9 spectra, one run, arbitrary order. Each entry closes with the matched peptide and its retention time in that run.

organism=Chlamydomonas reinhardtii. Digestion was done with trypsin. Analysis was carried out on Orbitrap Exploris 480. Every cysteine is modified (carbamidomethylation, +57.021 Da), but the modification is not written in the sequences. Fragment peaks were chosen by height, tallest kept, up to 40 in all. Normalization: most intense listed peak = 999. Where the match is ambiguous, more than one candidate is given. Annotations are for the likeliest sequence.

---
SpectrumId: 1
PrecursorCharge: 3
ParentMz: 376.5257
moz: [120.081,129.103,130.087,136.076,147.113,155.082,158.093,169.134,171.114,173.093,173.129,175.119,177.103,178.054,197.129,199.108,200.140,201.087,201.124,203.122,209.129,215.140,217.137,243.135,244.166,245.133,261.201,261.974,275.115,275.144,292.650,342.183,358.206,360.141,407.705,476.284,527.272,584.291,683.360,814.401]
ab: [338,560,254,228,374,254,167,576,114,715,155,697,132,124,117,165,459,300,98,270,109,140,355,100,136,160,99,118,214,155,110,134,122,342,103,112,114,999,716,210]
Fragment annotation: y1-NH3 (158.09), a2 (173.09), y1 (175.12), b2 (201.09), internal EL-CO (215.14), internal LM-CO (217.14), internal EL (243.14), internal LM (245.13), y5++ (292.65), y6++ (342.18), y7++ (407.71), y4 (527.27), y5 (584.29), y6 (683.36), y7 (814.40)
Peptide: AELMVGTHNR (prob. 0.99)
Retention time: 26.6 min

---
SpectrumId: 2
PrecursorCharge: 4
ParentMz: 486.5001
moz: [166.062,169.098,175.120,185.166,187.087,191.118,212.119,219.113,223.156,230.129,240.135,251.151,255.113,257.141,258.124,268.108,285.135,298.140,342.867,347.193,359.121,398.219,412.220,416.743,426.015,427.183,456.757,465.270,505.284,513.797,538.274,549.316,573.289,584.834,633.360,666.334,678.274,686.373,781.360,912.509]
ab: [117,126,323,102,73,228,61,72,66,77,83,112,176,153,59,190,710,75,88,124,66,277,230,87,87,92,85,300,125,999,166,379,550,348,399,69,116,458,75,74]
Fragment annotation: internal PA (169.10), y1 (175.12), a2 (191.12), b2 (219.11), internal PAA (240.14), y8+++ (342.87), internal QDD (359.12), y6++ (416.74), y7-NH3++ (456.76), y7++ (465.27), y8-NH3++ (505.28), y8++ (513.80), y9++ (549.32), y10++ (584.83), y11++ (633.36), b6 (678.27), y7-NH3 (912.51)
Peptide: AFQDDTPAAPPPKREFR (prob. 0.99)
Another precursor seems to contribute: FHLPEAEK, charge 2, m/z 485.75; its peaks: b2 (285.14), y3 (347.19), b3 (398.22), y5 (573.29), y6 (686.37)
Retention time: 39.5 min

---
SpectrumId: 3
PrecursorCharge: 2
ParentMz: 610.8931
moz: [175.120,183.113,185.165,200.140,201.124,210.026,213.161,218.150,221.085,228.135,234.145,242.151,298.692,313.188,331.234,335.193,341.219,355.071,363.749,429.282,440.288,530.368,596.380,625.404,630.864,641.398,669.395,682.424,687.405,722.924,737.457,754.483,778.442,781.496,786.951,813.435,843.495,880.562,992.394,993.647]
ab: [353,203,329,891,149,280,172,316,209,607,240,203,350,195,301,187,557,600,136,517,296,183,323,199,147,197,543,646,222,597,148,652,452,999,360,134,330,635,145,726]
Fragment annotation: internal LV-CO (185.17), a2 (200.14), internal LV (213.16), b2 (228.14), b3 (341.22), y4 (429.28), b4 (440.29), b6 (596.38), y6 (625.40), y7 (682.42), y8 (781.50), y9 (880.56), y10 (993.65)
Peptide: NILVVGPVPGKK (prob. 0.99)
Retention time: 63.8 min

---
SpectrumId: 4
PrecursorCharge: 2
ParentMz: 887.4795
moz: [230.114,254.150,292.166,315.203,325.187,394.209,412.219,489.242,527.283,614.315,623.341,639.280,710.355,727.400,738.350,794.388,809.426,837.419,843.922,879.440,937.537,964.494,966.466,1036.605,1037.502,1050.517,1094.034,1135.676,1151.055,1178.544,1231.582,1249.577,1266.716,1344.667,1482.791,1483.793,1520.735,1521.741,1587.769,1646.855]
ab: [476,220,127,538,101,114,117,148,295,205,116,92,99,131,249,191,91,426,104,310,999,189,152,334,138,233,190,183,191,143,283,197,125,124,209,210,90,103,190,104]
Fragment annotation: b2 (292.17), y3 (315.20), y4-H2O (412.22), y5 (527.28), y6 (614.32), internal PILSPD (623.34), b5 (639.28), a6 (710.36), y7 (727.40), b6 (738.35), a7 (809.43), b7 (837.42), y9 (937.54), y10 (1036.61), y11 (1135.68), y12 (1266.72), y14 (1482.79), y14 13C (1483.79)
Peptide: KYSEMVVPILSPDPAK (prob. 0.99)
Another precursor seems to contribute: TGAMNSGDGIAVGWLGHASFKDQEGR, charge 3, m/z 887.75; its peaks: b3 (230.11), y4 (489.24), y8 (966.47), y9 (1037.50), y11 (1231.58), y12 (1344.67), y14 (1587.77)
Retention time: 77.5 min

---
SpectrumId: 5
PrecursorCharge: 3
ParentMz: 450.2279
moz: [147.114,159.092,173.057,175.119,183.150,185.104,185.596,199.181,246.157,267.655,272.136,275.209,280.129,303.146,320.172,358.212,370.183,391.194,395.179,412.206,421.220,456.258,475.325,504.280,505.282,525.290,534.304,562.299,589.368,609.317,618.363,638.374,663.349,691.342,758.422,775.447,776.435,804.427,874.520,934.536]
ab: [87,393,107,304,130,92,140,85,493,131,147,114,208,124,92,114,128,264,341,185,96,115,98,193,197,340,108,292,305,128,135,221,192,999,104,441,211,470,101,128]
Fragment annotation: y1 (147.11), Imm-W (159.09), y2 (275.21), y4 (475.33), y5 (589.37), y11++ (609.32), y6-NH3 (758.42), y6 (775.45), y7 (874.52)
Peptide: MGDGNVWNSLKK (prob. 0.99)
Retention time: 50.4 min

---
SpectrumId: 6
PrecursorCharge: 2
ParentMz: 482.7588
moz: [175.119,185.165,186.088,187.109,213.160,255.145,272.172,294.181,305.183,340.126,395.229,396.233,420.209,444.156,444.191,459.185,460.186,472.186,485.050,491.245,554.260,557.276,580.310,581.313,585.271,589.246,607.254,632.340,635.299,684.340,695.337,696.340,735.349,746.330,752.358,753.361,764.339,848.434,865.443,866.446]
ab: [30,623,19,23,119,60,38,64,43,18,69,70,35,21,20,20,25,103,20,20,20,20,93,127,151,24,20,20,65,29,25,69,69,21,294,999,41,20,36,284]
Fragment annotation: a2 (185.17), b2 (213.16), y2 (294.18), y3 (395.23), y5 (580.31), y6 (695.34), y7 (752.36), y8 (865.44)
Peptide: VLGDGQTFK (prob. 0.99)
Retention time: 34.7 min

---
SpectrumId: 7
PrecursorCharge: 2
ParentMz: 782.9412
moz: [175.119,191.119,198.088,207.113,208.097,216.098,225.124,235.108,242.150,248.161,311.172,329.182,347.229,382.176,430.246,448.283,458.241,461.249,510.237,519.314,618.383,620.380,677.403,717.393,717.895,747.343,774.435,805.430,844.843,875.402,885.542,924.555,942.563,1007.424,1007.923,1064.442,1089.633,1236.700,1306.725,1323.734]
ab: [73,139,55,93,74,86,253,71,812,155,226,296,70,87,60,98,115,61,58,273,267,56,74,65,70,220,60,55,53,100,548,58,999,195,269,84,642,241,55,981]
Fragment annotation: internal QS-H2O (198.09), internal SF-CO (207.11), internal QS (216.10), b2-NH3 (225.12), internal SF (235.11), b2 (242.15), y2 (248.16), b3-H2O (311.17), b3 (329.18), y3 (347.23), internal SFF (382.18), b4-H2O (458.24), internal QSFF (510.24), y5 (519.31), y6 (618.38), y14-H2O++ (717.39), y14-H2O++ 13C (717.90), parent-NH3++ (774.44), y9 (885.54), y10-H2O (924.56), y10 (942.56), y11 (1089.63), y12 (1236.70), y13 (1323.73)
Peptide: IQSFFGPGIVATVTK (prob. 0.99)
Retention time: 89.8 min

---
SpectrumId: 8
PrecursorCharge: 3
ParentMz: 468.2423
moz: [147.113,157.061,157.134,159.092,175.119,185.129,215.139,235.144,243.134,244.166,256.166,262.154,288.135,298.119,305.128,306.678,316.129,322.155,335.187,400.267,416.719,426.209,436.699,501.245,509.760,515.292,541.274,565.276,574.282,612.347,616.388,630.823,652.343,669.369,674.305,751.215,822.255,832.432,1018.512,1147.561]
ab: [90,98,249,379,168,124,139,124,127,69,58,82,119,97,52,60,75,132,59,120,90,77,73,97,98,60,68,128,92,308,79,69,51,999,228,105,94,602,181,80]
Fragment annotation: y1 (147.11), internal AI-CO (157.13), Imm-W (159.09), internal AI (185.13), internal IE-CO (215.14), internal IE (243.13), y2 (244.17), b3 (256.17), internal EW-CO (288.14), internal EW-H2O (298.12), y5++ (306.68), internal EW (316.13), y6++ (335.19), y3 (400.27), y7++ (416.72), internal GPDR (426.21), y8-NH3++ (501.25), y8++ (509.76), y4 (515.29), y9-H2O++ (565.28), y9++ (574.28), y5 (612.35), y10++ (630.82), y6-NH3 (652.34), y6 (669.37), y7 (832.43), y8 (1018.51), y9 (1147.56)
Peptide: AAIEWYGPDRPK (prob. 0.99)
Retention time: 50.8 min

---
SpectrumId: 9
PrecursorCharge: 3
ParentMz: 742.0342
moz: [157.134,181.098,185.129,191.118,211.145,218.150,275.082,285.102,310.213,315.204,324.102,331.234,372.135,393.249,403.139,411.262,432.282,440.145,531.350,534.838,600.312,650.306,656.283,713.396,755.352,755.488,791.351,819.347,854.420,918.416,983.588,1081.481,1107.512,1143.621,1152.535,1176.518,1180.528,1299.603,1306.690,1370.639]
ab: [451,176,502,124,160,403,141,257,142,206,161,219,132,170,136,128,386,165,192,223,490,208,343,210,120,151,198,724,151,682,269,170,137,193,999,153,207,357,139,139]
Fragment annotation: y2 (218.15), b2 (285.10), internal PLV (310.21), y3 (331.23), b3 (372.14), internal CNQ (403.14), internal PLVT (411.26), y4 (432.28), y5 (531.35), b6 (656.28), b7-CH4SO (755.35), a7 (791.35), b7 (819.35), b8-CH4SO (854.42), b8 (918.42), y9 (983.59), b9 (1081.48), y10 (1143.62), y11 (1306.69)
Peptide: M[Oxidation]HSINGYVYCNQPLVTIAK (prob. 0.99)
Retention time: 69.7 min